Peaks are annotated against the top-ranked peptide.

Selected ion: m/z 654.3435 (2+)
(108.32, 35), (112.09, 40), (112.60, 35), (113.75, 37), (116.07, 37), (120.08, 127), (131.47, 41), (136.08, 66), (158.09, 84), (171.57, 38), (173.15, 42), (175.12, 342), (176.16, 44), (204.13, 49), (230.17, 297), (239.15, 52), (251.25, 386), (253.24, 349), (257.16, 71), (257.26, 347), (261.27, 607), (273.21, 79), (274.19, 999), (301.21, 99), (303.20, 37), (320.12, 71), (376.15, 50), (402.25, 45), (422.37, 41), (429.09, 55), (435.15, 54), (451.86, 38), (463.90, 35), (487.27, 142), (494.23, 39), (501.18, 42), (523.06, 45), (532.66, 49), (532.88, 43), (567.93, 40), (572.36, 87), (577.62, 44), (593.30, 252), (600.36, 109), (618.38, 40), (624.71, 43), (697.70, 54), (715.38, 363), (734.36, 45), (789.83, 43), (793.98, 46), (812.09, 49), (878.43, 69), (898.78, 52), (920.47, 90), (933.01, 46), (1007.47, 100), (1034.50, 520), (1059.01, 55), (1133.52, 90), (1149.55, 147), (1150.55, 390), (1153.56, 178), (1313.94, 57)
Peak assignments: 274.19 is y(2) | 1034.50 is b(8) | 715.38 is b(5) | 175.12 is y(1) | 230.17 is whole tag | 593.30 is y(5) | 487.27 is b(3) | 120.08 is immonium F | 600.36 is b(4) | 1007.47 is y(9) | 301.21 is b(1) | 572.36 is a(4) | 158.09 is y(1)-NH3 | 273.21 is a(1) | 257.16 is y(2)-NH3 | 320.12 is internal DFG | 878.43 is y(8) | 435.15 is internal DFGD | 402.25 is a(2) | 112.09 is immonium R-NH3
Rank 1: (+229.16)-AEGIDFGDVR (confidence 0.99)
PTMs: a TMT 6/10/11-plex tag on the N-terminus | Chemical formula: C54[13C]4H91N14[15N]O19 | Calculated mass: 1306.6720 Da | Mass error: +0.3 ppm | Explained intensity: 49% | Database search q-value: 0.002 | Organism: Mytilus galloprovincialis | Measured neutral mass: 1306.672 Da | Residues the ladder does not order: F6-D8

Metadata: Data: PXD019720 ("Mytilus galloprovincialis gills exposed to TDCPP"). This one is from Mytilus galloprovincialis. Proteolysis: trypsin. Spectrometer: LTQ Orbitrap Elite.